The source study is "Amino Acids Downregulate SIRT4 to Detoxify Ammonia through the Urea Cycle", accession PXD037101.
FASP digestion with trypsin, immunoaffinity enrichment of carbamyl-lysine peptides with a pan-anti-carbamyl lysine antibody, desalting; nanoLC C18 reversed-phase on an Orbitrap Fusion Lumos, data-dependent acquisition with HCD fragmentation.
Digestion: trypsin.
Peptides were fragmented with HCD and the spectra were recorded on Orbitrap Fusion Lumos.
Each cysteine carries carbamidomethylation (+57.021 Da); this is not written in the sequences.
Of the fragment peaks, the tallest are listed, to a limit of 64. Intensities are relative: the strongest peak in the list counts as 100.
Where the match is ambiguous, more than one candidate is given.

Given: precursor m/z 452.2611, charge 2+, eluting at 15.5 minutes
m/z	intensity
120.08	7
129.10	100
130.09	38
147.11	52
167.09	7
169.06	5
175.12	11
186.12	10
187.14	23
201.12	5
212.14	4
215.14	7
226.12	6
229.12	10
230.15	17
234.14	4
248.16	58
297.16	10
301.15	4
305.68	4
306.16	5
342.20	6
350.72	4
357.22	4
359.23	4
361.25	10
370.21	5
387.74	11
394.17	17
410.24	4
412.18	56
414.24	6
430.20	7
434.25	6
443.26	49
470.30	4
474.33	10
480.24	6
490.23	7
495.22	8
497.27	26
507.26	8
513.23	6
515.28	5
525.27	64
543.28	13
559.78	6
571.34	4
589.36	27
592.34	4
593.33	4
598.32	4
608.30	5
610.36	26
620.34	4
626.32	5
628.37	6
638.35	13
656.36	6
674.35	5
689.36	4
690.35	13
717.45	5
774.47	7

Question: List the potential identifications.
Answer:
- EGKDLITK (prob. 0.99)

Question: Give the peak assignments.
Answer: 129.10 is y1-H2O+, 130.09 is y1-NH3+, 147.11 is y1+, 169.06 is b2-H2O+, 186.12 is int. GK, 187.14 is int. IT-CO, 201.12 is int. DL-CO, 215.14 is int. IT, 229.12 is int. DL, 230.15 is y2-H2O+, 248.16 is y2+, 297.16 is b3-H2O+, 301.15 is int. GKD, 342.20 is int. DLI, 350.72 is y6-NH3++, 357.22 is int. KDL, 359.23 is y6++, 361.25 is y3+, 370.21 is b7-H2O++, 387.74 is y7++, 412.18 is b4-H2O+, 414.24 is int. GKDL, 430.20 is b4+, 443.26 is p-H2O++, 470.30 is int. KDLI, 474.33 is y4+, 515.28 is a5+, 525.27 is b5-H2O+, 543.28 is b5+, 571.34 is y5-H2O+, 589.36 is y5+, 628.37 is a6+, 638.35 is b6-H2O+, 656.36 is b6+, 717.45 is y6+, 774.47 is y7+

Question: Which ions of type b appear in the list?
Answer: b4, b5 and b6.

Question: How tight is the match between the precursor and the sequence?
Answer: Calc. m/z 452.2609, error +0.4 ppm.

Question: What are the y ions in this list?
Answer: y1, y2, y3, y4, y5, y6 and y7.

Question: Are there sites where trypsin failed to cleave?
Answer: 1 missed: after K3.